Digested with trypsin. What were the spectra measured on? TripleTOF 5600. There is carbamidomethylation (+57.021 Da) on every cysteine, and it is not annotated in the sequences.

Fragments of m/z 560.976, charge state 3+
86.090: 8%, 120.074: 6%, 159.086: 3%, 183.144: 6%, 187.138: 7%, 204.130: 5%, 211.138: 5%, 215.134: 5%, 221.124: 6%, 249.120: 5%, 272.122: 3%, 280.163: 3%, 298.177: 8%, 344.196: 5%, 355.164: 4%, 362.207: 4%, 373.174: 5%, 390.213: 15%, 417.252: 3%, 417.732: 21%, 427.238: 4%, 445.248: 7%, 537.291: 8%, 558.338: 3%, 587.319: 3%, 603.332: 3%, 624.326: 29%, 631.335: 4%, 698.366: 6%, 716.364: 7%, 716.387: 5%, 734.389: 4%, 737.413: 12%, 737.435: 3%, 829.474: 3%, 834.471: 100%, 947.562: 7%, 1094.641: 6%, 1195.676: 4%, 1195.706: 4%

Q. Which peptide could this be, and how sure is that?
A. GDVTLTFLPLSFWGK
P(correct): 99%

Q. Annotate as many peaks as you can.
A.
y2 204.13
b3 272.12
int(PLS) 298.18
b4-H2O 355.16
b4 373.17
y3 390.21
y7++ 417.73
int(PLSF) 445.25
y4 537.29
b6 587.32
y5 624.33
int(PLSFW) 631.34
b7-H2O 716.36
b7 734.39
y6 737.41
b8-H2O 829.47
y7 834.47
y8 947.56
y9 1094.64
y10 1195.68

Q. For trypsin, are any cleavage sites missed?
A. It has none.

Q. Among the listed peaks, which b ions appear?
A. b3, b4, b6 and b7.

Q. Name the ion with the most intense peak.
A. The signal at m/z 834.471 corresponds to y7, namely the last 7 residues (PLSFWGK), charge 1+.

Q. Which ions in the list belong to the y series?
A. y2, y3, y4, y5, y6, y7, y8, y9 and y10.